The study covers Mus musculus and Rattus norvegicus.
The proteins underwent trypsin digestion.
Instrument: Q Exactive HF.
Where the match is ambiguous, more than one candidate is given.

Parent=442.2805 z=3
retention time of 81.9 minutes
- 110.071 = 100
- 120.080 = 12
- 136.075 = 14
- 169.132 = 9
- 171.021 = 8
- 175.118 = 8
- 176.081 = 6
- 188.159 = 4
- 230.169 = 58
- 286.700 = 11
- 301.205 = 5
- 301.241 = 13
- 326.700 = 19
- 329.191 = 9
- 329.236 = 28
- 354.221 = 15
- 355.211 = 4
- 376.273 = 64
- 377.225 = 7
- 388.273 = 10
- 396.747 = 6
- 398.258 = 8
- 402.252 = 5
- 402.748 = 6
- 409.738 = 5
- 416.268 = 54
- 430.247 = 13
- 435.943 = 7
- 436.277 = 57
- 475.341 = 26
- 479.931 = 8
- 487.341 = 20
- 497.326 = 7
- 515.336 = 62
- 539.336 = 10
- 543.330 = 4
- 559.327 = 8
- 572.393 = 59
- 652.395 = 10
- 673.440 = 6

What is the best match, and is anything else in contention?
[+229.1629]-VSVHTPVK[+229.1629]
ID confidence: very strong

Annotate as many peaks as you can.
y1 (376.273) | y2 (475.341) | y3 (572.393) | y3++ (286.700) | y4 (673.440) | b1 (329.236) | b2 (416.268) | b3 (515.336) | b4 (652.395) | b4++ (326.700) | b5++ (377.225) | y5-H2O++ (396.747) | b2-H2O (398.258) | b3-H2O (497.326) | a1 (301.241) | a2 (388.273) | a3 (487.341) | p-H2O+++ (436.277) | immonium H (110.071) | cleaved tag (230.169)